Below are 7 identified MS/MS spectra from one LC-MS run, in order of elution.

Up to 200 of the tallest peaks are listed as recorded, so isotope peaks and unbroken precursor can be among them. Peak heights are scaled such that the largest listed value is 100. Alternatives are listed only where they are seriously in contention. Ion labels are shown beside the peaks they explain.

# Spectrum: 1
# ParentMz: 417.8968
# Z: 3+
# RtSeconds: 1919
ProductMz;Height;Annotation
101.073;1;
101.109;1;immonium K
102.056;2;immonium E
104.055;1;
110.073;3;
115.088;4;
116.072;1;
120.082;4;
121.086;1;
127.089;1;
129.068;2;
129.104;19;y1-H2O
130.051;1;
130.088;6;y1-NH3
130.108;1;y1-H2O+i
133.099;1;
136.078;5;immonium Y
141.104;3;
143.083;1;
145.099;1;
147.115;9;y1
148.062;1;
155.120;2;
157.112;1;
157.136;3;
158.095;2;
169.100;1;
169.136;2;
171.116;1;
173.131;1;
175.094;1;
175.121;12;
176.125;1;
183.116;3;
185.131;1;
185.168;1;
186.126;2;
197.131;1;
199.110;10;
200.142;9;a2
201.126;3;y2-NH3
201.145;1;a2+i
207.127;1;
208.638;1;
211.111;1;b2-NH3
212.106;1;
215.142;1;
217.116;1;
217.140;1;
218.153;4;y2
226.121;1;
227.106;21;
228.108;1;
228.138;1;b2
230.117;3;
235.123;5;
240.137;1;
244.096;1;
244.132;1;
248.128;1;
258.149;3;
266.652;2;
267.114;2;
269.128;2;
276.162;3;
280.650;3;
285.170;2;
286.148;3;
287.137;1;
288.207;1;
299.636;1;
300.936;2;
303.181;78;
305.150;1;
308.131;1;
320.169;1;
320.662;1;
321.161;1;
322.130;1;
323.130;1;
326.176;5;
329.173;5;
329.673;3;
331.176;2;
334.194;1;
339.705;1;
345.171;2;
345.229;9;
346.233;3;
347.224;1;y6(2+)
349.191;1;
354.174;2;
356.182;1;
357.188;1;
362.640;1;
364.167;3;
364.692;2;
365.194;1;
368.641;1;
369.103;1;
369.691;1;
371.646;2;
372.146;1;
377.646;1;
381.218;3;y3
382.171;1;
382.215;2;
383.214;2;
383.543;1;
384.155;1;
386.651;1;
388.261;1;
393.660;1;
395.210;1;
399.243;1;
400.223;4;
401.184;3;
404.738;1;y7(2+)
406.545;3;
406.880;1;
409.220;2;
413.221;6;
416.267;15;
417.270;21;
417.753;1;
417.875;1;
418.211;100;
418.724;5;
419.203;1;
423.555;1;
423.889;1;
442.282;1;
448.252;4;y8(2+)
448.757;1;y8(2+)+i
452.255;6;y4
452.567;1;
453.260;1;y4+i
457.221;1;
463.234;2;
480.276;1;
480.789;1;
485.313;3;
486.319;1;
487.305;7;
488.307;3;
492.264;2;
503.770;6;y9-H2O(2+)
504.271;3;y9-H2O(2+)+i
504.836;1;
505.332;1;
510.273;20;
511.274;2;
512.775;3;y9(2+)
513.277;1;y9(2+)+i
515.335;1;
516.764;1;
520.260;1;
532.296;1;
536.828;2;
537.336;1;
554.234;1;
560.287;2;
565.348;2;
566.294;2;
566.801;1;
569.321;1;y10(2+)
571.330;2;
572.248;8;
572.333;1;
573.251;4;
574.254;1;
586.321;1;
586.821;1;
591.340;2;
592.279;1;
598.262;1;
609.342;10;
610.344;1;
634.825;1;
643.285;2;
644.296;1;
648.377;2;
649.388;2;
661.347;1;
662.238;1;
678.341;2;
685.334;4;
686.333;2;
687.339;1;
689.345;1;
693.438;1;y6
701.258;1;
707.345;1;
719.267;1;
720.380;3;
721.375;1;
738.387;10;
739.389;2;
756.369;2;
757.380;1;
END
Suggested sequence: NIESDKIAYAK
ID confidence: 0.90
Chemical formula: C55H90N14O19 | Theoretical neutral mass: 1250.6507 Da | Precursor mass error: +14.3 ppm

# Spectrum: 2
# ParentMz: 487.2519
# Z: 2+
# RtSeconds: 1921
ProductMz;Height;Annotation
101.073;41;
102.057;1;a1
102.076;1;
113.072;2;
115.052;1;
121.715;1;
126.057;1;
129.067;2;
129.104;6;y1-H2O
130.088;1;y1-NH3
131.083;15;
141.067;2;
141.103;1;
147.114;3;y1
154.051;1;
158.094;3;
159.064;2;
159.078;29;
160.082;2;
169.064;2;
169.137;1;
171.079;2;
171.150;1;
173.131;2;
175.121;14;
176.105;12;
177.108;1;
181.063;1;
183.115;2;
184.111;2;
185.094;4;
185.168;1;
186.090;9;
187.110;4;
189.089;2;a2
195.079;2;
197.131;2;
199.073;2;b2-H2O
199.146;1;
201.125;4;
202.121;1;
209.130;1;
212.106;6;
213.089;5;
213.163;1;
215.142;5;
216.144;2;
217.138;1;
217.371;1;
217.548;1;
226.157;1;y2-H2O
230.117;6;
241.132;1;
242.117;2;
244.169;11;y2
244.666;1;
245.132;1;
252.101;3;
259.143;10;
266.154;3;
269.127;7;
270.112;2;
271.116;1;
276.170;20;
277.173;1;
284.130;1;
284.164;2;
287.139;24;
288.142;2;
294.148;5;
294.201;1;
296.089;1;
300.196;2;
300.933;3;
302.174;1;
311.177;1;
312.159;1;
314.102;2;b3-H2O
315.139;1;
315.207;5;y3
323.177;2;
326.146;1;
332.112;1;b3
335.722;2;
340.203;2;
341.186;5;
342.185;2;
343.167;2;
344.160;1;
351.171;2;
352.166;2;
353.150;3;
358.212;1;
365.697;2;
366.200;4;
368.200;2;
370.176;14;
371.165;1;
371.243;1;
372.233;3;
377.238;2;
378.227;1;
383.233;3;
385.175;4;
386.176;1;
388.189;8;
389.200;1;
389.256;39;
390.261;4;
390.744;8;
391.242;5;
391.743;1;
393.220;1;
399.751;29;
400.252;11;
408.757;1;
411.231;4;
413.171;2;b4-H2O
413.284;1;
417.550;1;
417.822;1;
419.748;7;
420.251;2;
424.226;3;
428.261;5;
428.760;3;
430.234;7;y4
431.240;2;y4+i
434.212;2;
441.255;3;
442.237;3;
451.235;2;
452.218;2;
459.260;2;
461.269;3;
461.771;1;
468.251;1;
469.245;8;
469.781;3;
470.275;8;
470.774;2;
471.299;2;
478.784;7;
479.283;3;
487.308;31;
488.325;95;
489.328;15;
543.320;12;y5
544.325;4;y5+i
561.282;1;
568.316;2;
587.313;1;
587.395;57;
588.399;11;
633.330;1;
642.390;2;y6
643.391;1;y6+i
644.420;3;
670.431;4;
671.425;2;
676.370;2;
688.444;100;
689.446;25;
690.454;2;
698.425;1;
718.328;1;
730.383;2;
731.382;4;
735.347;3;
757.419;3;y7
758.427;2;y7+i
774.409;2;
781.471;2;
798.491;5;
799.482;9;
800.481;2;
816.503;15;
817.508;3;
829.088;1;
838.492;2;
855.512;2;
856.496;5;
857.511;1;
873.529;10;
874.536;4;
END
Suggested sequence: ESDVIDAPK
ID confidence: 0.90
Chemical formula: C41H68N10O17 | Theoretical neutral mass: 972.4764 Da | Precursor mass error: +13.2 ppm
Likely interfering peptide: TGQTVVITR, charge 2, m/z 487.79; its peaks: b2 159.078, y1 175.121, y2 276.170, b3 287.139, b4 388.189, y3 389.256, y4 488.325, y5 587.395, y6 688.444, y7 816.503, y8 873.529

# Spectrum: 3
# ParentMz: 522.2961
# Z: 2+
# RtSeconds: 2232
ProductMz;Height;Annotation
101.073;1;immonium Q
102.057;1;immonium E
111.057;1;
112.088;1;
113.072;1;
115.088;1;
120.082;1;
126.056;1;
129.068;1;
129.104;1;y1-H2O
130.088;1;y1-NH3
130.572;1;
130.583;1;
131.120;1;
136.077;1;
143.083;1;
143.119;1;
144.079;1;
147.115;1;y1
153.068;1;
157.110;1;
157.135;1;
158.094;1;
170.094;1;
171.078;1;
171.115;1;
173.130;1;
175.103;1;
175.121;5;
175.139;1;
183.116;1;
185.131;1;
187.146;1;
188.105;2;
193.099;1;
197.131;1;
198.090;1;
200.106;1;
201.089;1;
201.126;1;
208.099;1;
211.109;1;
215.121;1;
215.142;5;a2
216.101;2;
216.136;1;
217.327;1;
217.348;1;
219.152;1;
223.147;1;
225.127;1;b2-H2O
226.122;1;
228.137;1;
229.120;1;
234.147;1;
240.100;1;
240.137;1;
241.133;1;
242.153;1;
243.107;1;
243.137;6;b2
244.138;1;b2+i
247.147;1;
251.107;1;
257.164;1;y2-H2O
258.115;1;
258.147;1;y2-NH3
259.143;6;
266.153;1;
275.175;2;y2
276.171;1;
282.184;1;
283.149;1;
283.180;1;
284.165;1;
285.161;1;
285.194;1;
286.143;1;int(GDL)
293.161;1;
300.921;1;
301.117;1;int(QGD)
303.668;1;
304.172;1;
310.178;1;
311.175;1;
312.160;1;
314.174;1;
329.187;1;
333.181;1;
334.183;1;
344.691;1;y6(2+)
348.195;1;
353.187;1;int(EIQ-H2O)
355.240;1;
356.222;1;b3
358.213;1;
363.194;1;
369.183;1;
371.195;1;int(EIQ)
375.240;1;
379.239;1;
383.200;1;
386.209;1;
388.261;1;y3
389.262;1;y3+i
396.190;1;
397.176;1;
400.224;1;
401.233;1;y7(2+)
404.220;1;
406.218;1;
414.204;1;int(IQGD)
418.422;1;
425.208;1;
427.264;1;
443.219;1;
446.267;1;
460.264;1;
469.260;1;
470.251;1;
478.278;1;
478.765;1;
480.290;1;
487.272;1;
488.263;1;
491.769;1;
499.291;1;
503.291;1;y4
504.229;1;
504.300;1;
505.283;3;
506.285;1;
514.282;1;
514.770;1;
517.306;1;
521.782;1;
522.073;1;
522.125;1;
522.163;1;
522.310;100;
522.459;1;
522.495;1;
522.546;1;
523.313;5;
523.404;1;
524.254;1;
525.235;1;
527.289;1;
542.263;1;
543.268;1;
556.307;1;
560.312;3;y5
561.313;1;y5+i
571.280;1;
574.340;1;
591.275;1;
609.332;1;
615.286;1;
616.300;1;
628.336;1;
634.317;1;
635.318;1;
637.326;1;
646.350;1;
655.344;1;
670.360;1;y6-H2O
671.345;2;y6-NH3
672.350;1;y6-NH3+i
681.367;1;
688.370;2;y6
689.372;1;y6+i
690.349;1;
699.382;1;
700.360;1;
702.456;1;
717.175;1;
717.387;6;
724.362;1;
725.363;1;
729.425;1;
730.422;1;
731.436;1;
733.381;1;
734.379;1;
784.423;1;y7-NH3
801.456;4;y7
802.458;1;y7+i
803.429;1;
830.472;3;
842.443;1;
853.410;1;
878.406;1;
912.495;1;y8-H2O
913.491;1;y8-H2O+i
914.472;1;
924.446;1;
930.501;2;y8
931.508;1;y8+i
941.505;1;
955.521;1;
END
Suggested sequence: IEIQGDLQK
ID confidence: 0.99
Chemical formula: C45H78N12O16 | Theoretical neutral mass: 1042.5659 Da | Precursor mass error: +11.3 ppm
Likely interfering peptide: NTIAELEQK, charge 2, m/z 523.29; its peaks: b2 216.101, b3 329.187, b4 400.224, y3 404.220, y4 517.306, y5 646.350, y6 717.387, y7 830.472

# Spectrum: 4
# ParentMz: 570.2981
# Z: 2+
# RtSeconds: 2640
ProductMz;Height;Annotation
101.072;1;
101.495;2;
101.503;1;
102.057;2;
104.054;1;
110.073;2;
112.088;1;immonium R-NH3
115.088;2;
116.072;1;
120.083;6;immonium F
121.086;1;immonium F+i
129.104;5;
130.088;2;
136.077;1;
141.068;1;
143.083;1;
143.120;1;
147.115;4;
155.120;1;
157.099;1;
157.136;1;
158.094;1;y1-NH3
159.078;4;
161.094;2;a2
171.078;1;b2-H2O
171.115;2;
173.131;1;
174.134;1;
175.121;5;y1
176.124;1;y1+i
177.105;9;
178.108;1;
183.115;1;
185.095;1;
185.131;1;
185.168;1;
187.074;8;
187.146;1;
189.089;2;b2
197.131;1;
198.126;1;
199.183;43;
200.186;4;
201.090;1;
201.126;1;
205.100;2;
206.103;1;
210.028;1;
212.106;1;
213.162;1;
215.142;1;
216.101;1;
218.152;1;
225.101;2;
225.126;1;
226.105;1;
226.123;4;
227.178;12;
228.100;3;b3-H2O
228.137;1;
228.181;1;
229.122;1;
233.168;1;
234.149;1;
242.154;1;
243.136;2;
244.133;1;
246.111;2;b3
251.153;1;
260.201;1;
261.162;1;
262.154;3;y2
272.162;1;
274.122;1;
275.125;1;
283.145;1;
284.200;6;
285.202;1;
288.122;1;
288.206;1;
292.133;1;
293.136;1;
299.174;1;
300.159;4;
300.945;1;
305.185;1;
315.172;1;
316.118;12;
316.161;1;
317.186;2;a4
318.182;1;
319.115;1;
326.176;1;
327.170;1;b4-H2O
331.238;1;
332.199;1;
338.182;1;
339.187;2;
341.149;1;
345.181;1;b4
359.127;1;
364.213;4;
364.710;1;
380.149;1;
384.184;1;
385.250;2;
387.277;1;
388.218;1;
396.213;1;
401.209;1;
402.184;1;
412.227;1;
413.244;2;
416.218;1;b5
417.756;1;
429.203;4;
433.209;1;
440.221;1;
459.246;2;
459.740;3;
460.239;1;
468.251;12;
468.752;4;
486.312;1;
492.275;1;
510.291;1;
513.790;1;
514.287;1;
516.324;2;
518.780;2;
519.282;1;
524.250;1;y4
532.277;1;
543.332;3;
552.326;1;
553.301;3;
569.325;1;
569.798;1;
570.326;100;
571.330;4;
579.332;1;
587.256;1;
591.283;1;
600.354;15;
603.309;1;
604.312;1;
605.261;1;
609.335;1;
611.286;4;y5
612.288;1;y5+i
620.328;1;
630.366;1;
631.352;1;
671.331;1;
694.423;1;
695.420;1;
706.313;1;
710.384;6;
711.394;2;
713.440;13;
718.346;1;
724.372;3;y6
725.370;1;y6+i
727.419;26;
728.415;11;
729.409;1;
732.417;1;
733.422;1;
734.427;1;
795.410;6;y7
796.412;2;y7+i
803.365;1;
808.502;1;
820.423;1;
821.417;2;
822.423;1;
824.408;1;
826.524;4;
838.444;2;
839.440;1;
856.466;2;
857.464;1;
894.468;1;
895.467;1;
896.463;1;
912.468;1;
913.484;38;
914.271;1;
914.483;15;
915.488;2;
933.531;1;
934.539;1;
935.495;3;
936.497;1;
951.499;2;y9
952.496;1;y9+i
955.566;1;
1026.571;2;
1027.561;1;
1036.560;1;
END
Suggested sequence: TSGVAISFDSR
ID confidence: 0.90
Not ruled out: GFPQTYDLAK (0.05)
The fragments do not clearly separate these candidates.
Chemical formula: C48H78N14O18 | Theoretical neutral mass: 1138.5619 Da | Precursor mass error: +17.4 ppm
Likely interfering peptide: LIGEPNEVLR, charge 2, m/z 570.33; its peaks: b2 227.178, b3 284.200, y2 288.206, y3 387.277, b4 413.244, y4 516.324, y5 630.366, y6 727.419, y7 856.466, y8 913.484, y9 1026.571

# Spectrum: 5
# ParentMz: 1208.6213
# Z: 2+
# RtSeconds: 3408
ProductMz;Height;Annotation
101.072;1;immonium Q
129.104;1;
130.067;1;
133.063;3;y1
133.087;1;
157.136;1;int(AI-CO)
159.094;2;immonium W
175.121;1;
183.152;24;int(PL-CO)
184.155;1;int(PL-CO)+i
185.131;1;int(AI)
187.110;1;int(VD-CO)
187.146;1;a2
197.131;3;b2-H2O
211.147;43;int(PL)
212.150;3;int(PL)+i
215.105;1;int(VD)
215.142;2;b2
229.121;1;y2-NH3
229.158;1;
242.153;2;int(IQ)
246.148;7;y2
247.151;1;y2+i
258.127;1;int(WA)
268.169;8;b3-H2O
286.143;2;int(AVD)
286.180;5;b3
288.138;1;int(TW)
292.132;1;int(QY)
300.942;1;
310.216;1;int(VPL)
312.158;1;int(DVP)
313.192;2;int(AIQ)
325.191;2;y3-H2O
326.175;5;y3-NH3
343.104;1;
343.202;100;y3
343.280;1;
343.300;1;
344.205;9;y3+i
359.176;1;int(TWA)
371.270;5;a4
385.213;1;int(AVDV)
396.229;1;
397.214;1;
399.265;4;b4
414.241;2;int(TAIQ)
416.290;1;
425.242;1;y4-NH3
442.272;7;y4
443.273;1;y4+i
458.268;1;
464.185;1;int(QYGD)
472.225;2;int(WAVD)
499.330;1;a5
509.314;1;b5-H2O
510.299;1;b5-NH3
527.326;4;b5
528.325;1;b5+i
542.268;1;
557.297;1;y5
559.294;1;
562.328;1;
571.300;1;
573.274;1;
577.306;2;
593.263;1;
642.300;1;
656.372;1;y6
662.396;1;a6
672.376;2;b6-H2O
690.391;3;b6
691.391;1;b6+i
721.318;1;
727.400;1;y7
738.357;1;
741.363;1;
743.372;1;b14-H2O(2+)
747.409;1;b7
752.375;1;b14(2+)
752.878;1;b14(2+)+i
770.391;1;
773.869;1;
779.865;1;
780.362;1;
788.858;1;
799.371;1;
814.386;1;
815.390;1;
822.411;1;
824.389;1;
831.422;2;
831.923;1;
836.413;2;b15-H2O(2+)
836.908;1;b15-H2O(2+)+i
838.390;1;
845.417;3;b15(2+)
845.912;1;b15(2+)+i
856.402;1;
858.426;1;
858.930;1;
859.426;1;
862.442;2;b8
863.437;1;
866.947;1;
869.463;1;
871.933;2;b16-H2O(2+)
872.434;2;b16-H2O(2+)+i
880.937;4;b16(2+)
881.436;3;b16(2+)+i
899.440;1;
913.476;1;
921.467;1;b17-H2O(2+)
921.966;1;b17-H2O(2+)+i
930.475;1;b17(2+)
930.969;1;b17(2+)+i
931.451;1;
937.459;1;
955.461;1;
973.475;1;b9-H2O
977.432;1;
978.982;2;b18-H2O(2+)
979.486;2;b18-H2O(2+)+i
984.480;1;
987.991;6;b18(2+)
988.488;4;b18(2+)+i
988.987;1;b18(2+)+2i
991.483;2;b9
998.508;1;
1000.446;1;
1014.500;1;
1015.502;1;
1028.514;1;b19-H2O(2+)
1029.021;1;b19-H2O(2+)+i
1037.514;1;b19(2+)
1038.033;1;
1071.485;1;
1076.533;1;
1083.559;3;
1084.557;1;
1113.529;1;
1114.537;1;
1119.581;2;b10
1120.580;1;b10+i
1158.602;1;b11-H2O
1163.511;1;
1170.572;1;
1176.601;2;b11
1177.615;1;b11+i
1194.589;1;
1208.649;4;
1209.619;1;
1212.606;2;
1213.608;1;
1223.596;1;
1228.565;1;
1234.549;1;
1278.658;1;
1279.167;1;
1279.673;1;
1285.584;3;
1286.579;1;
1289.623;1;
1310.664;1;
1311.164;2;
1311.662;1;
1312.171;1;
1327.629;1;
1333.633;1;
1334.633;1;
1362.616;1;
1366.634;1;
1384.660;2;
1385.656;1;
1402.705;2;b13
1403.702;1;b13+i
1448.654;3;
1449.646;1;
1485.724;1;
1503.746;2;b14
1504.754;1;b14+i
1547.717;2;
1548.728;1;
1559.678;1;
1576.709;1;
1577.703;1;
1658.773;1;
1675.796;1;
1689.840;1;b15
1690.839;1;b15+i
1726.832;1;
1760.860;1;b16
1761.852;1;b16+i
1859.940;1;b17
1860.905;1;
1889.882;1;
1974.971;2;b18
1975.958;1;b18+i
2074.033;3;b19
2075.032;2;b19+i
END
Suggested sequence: LTAIQYGDEKGPETWAVDVPLN
ID confidence: 0.99
Chemical formula: C109H166N26O36 | Theoretical neutral mass: 2415.1958 Da | Precursor mass error: +13.3 ppm

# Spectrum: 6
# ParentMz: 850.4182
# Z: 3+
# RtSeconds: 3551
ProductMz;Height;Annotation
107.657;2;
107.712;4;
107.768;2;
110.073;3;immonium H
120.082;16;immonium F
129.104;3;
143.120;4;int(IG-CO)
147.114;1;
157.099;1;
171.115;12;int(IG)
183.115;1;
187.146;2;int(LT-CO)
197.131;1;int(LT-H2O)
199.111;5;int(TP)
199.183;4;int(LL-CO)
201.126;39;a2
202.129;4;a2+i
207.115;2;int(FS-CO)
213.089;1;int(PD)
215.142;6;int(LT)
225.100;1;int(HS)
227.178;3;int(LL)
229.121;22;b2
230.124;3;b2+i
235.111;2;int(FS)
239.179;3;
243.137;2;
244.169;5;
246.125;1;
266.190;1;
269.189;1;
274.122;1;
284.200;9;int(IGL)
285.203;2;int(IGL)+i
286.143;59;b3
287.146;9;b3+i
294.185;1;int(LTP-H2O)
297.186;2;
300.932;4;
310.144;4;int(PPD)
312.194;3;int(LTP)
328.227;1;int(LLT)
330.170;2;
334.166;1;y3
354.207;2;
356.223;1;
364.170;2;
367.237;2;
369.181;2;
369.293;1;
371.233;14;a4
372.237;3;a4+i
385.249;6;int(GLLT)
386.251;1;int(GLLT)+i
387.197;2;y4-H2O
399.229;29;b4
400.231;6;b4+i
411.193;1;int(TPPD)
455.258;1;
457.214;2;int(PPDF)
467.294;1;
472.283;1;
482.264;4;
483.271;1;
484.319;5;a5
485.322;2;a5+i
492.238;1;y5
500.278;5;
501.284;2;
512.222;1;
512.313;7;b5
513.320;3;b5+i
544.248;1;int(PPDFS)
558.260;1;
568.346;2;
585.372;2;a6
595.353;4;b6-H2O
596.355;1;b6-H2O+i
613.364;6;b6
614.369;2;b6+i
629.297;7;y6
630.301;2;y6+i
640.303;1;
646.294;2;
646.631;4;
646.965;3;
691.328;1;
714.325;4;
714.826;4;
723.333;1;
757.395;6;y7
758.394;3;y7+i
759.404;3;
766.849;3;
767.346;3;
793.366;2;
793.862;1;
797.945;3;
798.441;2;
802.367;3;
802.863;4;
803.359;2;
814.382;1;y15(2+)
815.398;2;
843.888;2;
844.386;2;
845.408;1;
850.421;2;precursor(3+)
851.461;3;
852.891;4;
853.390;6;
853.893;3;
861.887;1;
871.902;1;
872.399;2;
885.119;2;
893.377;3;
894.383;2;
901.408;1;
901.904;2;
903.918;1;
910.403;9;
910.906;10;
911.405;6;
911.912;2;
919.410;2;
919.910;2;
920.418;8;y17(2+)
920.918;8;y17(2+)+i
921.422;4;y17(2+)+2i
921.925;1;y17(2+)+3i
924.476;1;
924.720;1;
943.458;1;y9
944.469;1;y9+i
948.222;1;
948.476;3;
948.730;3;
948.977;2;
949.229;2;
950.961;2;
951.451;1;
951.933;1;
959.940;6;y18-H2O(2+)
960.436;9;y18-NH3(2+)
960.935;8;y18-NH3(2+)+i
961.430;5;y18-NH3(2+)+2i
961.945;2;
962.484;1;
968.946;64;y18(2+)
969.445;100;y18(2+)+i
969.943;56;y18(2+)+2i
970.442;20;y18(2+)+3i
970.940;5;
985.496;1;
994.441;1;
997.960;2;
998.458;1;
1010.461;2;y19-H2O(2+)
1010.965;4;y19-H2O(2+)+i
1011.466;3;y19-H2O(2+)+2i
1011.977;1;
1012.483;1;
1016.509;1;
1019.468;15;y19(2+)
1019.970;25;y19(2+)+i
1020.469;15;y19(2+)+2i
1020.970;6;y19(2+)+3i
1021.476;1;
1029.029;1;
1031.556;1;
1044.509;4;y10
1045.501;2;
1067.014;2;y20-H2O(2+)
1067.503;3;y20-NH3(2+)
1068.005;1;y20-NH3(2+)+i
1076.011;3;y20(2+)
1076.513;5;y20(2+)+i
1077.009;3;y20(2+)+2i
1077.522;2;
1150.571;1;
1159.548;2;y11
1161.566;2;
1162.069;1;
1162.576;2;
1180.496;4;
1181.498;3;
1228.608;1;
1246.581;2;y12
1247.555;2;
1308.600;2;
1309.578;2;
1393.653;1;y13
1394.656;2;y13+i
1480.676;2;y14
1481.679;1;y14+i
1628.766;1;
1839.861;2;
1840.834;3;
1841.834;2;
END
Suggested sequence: DIGLLTPPDFSFSDTADKHSATDV
ID confidence: 0.99
Chemical formula: C112H169N27O41 | Theoretical neutral mass: 2548.1969 Da | Precursor mass error: +14.0 ppm

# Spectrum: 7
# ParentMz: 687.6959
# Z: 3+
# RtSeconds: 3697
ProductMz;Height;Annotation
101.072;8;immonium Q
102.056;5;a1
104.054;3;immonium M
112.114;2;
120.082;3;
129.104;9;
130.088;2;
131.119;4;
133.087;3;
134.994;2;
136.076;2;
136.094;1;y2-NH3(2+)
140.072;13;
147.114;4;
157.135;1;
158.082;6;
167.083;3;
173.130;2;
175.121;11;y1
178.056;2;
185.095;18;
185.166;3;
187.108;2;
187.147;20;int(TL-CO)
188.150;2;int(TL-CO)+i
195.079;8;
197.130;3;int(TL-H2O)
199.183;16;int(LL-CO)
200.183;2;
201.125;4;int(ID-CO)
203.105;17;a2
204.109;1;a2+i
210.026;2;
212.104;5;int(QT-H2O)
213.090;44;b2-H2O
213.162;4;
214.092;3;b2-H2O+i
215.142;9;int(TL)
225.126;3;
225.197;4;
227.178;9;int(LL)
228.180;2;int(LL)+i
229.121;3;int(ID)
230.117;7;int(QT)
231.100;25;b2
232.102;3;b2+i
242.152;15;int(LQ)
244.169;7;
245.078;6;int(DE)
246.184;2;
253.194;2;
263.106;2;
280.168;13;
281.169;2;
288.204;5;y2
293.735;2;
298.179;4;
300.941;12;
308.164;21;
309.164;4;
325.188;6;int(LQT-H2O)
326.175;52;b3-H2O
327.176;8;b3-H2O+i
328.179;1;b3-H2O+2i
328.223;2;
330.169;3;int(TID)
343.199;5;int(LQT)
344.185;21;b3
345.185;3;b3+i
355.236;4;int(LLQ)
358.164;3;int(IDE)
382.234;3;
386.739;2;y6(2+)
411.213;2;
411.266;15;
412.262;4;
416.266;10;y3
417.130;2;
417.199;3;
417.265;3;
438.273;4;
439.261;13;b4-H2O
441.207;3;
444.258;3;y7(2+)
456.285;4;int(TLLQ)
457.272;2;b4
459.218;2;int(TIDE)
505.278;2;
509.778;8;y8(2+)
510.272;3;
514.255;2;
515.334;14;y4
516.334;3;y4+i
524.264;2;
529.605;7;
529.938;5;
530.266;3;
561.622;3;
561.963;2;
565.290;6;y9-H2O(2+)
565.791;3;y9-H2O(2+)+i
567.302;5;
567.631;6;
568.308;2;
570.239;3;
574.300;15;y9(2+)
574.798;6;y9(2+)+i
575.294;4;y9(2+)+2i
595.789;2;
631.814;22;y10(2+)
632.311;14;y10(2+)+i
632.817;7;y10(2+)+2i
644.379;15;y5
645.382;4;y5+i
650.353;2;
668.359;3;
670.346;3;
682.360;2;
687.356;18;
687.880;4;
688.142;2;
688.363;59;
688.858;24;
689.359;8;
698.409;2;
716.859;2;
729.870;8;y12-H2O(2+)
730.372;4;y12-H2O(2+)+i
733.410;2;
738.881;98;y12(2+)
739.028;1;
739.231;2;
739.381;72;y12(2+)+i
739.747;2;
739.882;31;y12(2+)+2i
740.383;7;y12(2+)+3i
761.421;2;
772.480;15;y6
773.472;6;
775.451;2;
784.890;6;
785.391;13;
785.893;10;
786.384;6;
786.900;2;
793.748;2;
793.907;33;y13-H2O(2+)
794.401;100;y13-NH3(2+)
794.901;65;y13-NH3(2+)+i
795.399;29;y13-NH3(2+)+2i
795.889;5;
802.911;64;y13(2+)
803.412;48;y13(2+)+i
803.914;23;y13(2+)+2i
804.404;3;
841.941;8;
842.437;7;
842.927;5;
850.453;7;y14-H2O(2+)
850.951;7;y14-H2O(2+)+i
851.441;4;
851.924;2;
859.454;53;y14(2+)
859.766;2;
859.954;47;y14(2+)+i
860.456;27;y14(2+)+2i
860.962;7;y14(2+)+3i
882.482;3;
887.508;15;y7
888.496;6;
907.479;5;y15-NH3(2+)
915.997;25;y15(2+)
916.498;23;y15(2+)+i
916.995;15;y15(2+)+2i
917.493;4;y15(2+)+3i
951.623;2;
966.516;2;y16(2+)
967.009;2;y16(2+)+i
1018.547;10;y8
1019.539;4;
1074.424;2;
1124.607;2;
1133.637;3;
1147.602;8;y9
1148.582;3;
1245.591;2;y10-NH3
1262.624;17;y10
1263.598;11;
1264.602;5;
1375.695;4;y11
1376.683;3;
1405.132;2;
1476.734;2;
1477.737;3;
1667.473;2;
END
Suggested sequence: ETLLQTIDEMDKEVQIR
ID confidence: 0.99
Chemical formula: C87H149N23O32S | Theoretical neutral mass: 2060.0460 Da | Precursor mass error: +9.6 ppm

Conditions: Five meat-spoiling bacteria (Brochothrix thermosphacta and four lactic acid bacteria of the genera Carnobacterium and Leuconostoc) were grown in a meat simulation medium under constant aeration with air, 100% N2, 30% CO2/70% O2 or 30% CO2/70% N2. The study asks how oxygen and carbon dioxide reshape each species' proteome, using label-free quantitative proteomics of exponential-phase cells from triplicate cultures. Sample conditions: material: bacterial cells; medium: meat simulation medium; time: exponential growth phase. For digestion, trypsin was used. Instrument: Q Exactive HF-X; fragmentation: HCD.